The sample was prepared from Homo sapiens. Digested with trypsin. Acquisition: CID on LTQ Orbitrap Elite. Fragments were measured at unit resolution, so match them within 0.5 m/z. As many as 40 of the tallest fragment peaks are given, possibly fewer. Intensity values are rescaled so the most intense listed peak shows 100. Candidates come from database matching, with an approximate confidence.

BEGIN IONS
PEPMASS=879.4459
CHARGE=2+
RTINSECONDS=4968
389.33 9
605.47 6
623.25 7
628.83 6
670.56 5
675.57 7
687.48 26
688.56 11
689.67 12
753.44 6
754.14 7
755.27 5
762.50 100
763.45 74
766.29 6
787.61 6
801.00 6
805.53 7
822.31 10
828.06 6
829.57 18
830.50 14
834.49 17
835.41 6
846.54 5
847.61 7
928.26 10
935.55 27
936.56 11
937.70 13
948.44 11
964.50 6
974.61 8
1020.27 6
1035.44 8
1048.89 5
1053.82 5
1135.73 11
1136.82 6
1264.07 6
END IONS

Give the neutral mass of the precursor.
The expression (m/z − 1.00728) × 2 evaluates to 1756.877 Da.

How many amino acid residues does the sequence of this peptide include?
Its length is 15 residues.

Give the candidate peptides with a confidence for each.
SFPYQSITFPELSNK
Assignment confidence: 0.90
Other possibilities: -

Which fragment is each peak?
y6 687.48 | y7 834.49 | y8 935.55 | y10 1135.73 | y13++ 762.50 | y6-NH3 670.56 | y13-H2O++ 753.44 | b5-H2O 605.47 | b7-H2O 805.53 | y6 iso1 688.56 | y7 iso1 835.41 | y8 iso1 936.56 | y10 iso1 1136.82

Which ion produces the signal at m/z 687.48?
m/z 687.48 is y6: the last 6 residues (PELSNK), charge 1+.